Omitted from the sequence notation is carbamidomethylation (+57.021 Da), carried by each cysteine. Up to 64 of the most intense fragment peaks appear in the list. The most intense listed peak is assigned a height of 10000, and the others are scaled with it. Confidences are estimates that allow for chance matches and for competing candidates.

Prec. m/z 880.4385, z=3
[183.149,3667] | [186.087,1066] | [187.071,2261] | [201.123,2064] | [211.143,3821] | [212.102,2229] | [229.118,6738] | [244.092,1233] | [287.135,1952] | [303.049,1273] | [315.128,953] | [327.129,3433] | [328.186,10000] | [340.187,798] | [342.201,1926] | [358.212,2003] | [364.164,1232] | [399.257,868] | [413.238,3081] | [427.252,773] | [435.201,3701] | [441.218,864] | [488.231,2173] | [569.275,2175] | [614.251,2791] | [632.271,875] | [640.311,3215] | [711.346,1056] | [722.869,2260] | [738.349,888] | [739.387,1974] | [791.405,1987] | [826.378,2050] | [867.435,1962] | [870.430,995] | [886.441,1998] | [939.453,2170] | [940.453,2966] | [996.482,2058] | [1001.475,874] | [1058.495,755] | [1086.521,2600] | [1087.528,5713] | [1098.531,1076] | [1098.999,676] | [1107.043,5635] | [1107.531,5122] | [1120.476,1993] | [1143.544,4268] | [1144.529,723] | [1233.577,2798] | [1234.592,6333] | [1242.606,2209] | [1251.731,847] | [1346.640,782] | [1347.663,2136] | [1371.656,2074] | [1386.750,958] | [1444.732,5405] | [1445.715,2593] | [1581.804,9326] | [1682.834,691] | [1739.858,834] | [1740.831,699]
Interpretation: IDVVPNDFGTPLEVFEQVAQHER - 99%
Mods: none | Molecular formula: C118H179N31O38 | Monoisotopic mass: 2638.3027 Da | Intensity explained: 55% | Stretches of unproven order: I1-D2, P5-N6, D7-F8, P11-L12, H21-R23
Peak assignments: int(PL-28) at 183.149; a(2) at 201.123; int(PL) at 211.143; int(PN) at 212.102; b(2) at 229.118; y(2)-17 at 287.135; int(PND) at 327.129; b(3) at 328.186; int(PLE) at 340.187; int(LEV) at 342.201; a(4) at 399.257; b(4) at 427.252; y(3) at 441.218; y(4) at 569.275; y(5) at 640.311; y(6) at 739.387; y(13)^2 at 791.405; y(7) at 867.435; y(15)^2 at 870.430; b(9)-18 at 939.453; b(9)-17 at 940.453; y(8) at 996.482; y(17)^2 at 1001.475; b(10) at 1058.495; y(19)-17^2 at 1098.531; y(19)^2 at 1107.043; y(9) at 1143.544; y(10) at 1242.606; y(11) at 1371.656; y(13) at 1581.804; y(14) at 1682.834; y(15) at 1739.858

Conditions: Sample conditions: organism: human gut metagenome; material: feces; clinical group: healthy; extract: protein fraction from sequential DNA/RNA/protein extraction, in-gel tryptic digest. The digestion used trypsin. The instrument in this experiment was Q Exactive HF.